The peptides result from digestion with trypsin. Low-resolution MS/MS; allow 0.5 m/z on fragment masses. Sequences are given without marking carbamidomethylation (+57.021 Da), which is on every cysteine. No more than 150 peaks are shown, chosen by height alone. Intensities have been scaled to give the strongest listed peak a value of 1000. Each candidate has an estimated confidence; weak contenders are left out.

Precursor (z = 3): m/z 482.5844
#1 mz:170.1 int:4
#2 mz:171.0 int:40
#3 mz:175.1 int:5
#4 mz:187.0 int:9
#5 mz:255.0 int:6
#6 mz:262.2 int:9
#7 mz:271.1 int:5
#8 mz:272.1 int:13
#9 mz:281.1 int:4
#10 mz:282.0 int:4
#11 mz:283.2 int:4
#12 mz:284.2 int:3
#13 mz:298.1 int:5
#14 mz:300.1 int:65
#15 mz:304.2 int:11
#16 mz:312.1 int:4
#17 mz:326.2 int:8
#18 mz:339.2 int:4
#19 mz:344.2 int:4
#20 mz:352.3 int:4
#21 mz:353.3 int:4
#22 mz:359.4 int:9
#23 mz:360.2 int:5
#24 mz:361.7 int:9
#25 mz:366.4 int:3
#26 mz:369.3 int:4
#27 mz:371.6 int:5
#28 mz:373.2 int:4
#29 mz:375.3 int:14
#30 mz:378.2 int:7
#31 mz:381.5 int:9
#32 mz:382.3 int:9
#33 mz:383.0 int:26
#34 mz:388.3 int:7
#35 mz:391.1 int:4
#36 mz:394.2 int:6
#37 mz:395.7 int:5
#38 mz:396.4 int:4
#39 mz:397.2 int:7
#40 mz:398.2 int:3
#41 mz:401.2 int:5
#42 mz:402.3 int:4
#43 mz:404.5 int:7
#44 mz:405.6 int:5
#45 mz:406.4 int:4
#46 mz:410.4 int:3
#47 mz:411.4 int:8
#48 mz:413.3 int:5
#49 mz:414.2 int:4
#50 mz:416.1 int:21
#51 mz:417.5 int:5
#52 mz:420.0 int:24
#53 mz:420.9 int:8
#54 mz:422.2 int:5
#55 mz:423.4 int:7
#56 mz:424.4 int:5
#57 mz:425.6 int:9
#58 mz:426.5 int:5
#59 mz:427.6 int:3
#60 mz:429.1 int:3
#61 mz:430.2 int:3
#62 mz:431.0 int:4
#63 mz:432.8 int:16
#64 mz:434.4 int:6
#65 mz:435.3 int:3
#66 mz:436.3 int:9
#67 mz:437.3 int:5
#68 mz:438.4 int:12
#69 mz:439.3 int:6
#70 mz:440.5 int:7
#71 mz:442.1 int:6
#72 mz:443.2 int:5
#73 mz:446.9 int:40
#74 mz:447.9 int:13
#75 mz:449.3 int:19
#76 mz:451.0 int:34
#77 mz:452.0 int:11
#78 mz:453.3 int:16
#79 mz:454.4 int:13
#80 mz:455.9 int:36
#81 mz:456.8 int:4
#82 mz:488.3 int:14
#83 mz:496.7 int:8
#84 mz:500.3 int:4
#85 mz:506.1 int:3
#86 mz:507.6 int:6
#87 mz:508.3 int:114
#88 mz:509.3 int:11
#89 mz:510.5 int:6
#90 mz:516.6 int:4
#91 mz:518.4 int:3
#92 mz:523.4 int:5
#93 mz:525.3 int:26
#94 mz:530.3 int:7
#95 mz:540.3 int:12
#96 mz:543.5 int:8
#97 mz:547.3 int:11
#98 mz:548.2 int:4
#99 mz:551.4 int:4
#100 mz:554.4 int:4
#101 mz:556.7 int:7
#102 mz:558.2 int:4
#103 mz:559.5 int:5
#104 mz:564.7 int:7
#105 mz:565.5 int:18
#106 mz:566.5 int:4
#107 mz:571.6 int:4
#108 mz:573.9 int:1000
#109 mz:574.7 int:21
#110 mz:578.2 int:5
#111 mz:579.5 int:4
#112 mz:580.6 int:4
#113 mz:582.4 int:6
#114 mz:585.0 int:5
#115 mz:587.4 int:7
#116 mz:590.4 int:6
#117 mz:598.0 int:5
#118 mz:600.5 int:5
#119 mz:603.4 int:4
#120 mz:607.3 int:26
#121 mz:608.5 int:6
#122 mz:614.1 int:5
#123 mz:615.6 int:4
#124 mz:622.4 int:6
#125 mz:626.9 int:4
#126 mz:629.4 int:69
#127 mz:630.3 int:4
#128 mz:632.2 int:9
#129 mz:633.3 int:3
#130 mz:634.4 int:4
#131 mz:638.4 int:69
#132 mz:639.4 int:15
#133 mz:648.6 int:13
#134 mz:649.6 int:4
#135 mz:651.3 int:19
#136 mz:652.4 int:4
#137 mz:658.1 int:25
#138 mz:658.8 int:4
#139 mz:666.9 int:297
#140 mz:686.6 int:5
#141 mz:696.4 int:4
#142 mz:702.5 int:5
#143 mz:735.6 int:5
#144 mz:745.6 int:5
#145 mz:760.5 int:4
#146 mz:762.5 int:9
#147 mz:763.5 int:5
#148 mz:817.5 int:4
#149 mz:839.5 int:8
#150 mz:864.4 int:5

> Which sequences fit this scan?
IGEPGKEQVGFER - very strong

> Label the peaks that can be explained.
y10++ 573.9
y12++ 666.9
y4 508.3
y11++ 638.4
y11-H2O++ 629.4
b3 300.1
b2 171.0
y5 607.3
y10+++ 383.0
y9++ 525.3
y4 13C 509.3

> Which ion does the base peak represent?
Peak at m/z 573.9, assigned y10++: the last 10 residues (PGKEQVGFER), charge 2+.

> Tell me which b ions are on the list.
b2 and b3.

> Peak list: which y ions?
y4, y5, y9, y10, y11 and y12.